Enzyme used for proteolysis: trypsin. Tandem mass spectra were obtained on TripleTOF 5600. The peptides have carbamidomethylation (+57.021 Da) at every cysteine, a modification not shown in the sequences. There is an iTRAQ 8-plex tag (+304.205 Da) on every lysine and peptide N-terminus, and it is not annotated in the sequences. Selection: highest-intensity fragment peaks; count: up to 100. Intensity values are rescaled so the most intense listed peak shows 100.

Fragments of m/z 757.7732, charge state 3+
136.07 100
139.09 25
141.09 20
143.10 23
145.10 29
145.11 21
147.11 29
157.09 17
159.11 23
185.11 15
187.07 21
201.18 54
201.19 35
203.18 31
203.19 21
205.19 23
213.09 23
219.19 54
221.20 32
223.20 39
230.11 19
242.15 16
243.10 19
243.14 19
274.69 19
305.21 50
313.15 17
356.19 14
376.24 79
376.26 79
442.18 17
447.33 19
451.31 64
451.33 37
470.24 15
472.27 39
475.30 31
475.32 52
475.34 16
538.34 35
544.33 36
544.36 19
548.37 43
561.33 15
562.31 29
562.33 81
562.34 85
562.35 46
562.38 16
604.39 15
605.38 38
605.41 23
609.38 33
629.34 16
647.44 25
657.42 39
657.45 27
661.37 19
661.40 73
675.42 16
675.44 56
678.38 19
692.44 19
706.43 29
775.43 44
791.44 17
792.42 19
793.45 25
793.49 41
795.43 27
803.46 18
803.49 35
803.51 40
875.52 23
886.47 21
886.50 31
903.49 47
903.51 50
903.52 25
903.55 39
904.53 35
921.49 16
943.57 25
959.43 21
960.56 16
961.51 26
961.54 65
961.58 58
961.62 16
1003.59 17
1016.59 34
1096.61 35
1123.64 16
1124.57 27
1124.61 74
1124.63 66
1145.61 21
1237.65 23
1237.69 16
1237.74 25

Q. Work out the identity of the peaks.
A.
mz,ion
451.31,y1 +K
548.37,y2 +P
274.69,y2^2
605.38,y3 +G
706.43,y4 +T
376.26,b1 +A
475.32,b2 +V
562.35,b3 +S
675.44,b4 +I
803.49,b5 +Q
904.53,b6 +T
961.58,b7 +G
1124.63,b8 +Y
1237.69,b9 +L
903.52,y6-H2O
1016.59,y7-H2O
544.33,b3-H2O
657.42,b4-H2O
447.33,a2
647.44,a4
136.07,imm Y
305.21,tag ion

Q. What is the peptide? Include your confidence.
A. AVSIQTGYLIQSTGPK
Confidence: very high, 99%
Close rivals: none

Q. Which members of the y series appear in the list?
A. y1, y2, y3 and y4.

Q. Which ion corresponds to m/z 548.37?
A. The peak at m/z 548.37 belongs to y2, i.e. the last 2 residues (PK), charge 1+.

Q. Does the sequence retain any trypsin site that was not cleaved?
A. Missed cleavages: none.